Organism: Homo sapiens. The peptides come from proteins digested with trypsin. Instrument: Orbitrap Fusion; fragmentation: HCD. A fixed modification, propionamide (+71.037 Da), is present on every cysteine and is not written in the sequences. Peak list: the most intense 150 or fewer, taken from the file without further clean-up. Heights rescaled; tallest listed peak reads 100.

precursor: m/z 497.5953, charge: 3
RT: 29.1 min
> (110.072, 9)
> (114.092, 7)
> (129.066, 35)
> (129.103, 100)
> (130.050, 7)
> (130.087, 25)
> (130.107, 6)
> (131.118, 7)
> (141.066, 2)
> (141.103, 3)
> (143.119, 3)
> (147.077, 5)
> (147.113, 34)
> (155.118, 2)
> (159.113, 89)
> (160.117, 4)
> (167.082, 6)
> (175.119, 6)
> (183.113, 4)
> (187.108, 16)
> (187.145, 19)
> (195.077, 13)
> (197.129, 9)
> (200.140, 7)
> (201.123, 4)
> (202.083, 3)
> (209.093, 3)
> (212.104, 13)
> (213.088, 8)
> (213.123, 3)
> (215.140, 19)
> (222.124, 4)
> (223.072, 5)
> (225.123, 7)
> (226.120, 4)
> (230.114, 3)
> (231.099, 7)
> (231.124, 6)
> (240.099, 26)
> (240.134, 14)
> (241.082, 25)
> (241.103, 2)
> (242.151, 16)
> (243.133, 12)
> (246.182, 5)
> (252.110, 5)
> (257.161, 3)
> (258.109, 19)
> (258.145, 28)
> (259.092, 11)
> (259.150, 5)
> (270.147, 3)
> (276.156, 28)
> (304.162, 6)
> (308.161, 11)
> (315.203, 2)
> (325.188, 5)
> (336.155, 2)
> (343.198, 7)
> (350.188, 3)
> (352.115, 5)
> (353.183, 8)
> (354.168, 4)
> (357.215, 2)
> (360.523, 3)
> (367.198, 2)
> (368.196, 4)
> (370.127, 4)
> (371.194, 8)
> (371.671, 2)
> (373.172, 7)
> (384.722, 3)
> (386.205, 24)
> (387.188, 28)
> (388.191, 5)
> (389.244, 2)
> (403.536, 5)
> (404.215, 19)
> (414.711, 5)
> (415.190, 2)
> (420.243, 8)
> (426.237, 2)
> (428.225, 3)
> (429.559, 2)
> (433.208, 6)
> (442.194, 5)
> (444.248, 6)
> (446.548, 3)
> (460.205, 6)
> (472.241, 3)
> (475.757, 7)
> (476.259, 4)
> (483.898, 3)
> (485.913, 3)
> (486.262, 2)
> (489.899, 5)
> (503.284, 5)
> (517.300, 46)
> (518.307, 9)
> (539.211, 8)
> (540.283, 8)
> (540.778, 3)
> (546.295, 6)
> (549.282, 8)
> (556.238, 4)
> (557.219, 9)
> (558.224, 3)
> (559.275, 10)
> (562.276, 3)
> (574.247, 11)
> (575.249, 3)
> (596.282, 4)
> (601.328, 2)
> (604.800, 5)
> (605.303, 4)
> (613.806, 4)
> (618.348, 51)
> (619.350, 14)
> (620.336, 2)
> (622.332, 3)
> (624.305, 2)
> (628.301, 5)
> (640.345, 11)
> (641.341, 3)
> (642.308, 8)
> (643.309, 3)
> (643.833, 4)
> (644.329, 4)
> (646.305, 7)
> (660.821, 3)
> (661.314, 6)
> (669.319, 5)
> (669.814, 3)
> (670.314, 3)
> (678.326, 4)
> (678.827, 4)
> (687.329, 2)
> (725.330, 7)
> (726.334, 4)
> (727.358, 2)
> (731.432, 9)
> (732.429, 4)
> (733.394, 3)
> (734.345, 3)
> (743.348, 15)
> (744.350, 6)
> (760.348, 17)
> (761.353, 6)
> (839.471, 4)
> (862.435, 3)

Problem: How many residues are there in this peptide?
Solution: Number of residues: 13.

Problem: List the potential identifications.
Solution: SVKEDSNLTLQEK
Conf.: secure, 99%

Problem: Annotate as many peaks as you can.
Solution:
  129.103 y1-H2O
  130.087 y1-NH3
  130.107 y1-H2O 13C
  147.113 y1
  159.113 a2
  160.117 a2 13C
  187.108 b2
  258.145 y2-H2O
  259.150 y2-H2O 13C
  276.156 y2
  315.203 b3
  325.188 TLQ-H2O internal
  343.198 TLQ internal
  353.183 LQE-H2O internal
  357.215 y6-H2O++
  371.194 LQE internal
  371.671 b7-H2O++
  373.172 KED internal
  386.205 y3-H2O
  387.188 y3-NH3
  388.191 y3-NH3 13C
  404.215 y3
  426.237 b4-H2O
  444.248 b4
  460.205 KEDS internal
  472.241 VKED internal
  517.300 y4
  518.307 y4 13C
  559.275 b5
  618.348 y5
  619.350 y5 13C
  628.301 b6-H2O
  643.833 y11-H2O++
  644.329 y11-H2O++ 13C
  646.305 b6
  731.432 y6
  732.429 y6 13C
  760.348 b7
  761.353 b7 13C

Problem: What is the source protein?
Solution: Ras GTPase-activating-like protein IQGAP1 (IQGAP1, P46940), residues 1443 to 1455.

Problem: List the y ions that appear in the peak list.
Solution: y1, y2, y3, y4, y5 and y6.

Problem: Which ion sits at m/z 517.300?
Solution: The ion y4 accounts for m/z 517.300: the last 4 residues (LQEK), charge 1+.

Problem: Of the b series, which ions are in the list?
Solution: b2, b3, b4, b5, b6 and b7.